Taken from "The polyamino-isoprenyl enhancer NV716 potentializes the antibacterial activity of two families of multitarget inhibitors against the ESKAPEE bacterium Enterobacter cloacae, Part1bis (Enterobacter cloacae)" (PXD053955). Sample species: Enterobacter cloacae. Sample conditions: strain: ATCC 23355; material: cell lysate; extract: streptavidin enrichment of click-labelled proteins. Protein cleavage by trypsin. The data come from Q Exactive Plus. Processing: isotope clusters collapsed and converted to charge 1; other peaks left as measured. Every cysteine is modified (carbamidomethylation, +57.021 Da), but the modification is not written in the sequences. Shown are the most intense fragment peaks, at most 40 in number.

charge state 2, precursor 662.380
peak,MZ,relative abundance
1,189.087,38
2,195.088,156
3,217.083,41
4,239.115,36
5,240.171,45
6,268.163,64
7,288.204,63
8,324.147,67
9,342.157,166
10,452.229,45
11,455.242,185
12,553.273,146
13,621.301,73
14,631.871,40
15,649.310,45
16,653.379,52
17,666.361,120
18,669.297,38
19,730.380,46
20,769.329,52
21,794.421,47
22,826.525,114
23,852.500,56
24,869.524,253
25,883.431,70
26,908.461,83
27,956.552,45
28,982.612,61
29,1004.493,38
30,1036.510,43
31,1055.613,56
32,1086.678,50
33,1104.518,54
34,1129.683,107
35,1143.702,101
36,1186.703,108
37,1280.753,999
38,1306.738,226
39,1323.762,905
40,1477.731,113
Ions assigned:
  869.524 y7
  982.612 y8 +L
  1129.683 y9 +F
  1186.703 y10 +G
  195.088 b2 +HG
  342.157 b3 +F
  455.242 b4 +L
  852.500 y7-NH3
  324.147 b3-H2O
  653.379 parent-H2O++
  1323.762 parent
Peptide matches:
#1 HGFLPLK(+43.01)EIAR - outside chance, 35%
#2 something unlisted - favoured, 65%
Precursor neutral mass: 1322.745 Da